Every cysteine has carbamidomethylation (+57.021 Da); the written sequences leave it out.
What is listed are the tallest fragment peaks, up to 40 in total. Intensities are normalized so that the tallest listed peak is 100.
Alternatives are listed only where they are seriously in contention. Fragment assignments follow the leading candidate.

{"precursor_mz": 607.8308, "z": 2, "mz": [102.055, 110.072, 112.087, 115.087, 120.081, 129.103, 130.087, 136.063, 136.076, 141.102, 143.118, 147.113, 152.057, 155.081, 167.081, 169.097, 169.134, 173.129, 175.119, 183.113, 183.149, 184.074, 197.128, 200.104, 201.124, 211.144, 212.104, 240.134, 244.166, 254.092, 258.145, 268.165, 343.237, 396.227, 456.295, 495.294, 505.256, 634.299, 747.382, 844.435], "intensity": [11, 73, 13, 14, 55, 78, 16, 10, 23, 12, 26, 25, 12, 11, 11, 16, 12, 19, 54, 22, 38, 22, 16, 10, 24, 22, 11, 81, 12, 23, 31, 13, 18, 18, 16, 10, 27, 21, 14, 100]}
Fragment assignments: y1 at 175.12, y4 at 505.26, y5 at 634.30, y6 at 747.38, y7 at 844.44, b2 at 201.12, b3 at 258.15, b2-H2O at 183.11, b3-H2O at 240.13, a2 at 173.13, int GLP at 268.17, imm(E) at 102.06, imm(R-NH3) at 112.09
Putative peptide: LSGLPLEGLCR (0.99)
Calculated monoisotopic mass: 1213.6489 Da | Intensity explained: 41% | Backbone bonds with an ion: 7 of 10 | Protein: Large ribosomal subunit protein uL11m (mrpl19, Q7RX40) | Measured neutral mass: 1213.647 Da | Order taken from the database: L1-S2, G8-C10

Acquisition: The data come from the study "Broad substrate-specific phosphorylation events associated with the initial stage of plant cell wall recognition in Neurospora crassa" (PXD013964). The sample originates from Neurospora crassa. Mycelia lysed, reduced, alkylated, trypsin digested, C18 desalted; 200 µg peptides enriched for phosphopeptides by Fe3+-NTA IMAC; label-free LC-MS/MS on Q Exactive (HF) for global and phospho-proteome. The digest was prepared with trypsin.